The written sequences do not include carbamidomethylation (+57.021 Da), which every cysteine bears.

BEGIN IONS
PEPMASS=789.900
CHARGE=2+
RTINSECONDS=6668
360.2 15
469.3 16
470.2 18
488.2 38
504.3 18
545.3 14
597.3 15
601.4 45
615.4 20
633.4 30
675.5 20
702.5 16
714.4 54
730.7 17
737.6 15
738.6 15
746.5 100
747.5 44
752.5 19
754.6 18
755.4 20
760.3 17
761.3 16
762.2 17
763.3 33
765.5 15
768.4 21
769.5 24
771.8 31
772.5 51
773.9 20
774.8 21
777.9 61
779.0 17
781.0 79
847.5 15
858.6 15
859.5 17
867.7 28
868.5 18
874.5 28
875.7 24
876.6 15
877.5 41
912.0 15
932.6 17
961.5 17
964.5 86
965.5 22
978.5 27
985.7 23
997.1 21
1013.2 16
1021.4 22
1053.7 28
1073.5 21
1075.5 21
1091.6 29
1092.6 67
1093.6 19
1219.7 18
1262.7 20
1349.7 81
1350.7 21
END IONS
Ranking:
1) TQSGLQSYLLQFHG (0.99)
Modifications: none | Formula: C71H107N19O22 | Intensity explained: 47% | Bond coverage: 10 of 13 | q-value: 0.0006 | From protein: Endothelial protein C receptor (PROCR, Q9UNN8) | Residues: 82-95 | Taxon: Homo sapiens | Precursor neutral mass: 1577.785 Da | Order not shown by the fragments: T1-Q2, G4-L5, F12-H13
Matched peaks: y8 at 964.5, y12 at 1349.7, precursor-H2O^2 at 781.0, y9 at 1092.6, y6 at 714.4, y5 at 601.4, y7 at 877.5, y4 at 488.2, b10 at 1091.6, b9 at 978.5, y8 isotope at 965.5, y9-NH3 at 1075.5, b10-H2O at 1073.5, y12 isotope at 1350.7, y11 at 1262.7, b6 at 615.4, y12^2 at 675.5, b13^2 at 752.5, y9 isotope at 1093.6, b5-NH3 or y4-H2O at 470.2, b11 at 1219.7, b9-NH3 at 961.5, b5-H2O at 469.3, b8-H2O at 847.5, b6-H2O at 597.3, y3 at 360.2

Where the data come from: The analysed material came from Homo sapiens. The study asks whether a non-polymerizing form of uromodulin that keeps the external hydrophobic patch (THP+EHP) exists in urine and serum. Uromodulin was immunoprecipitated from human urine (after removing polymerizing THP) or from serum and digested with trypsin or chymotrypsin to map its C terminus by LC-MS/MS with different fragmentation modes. Sample conditions: method: Orbitrap Fusion Lumos, trypsin digest, CID. Protease: trypsin. Fragmentation | CID. Expect fragment mass errors of up to 0.5 m/z.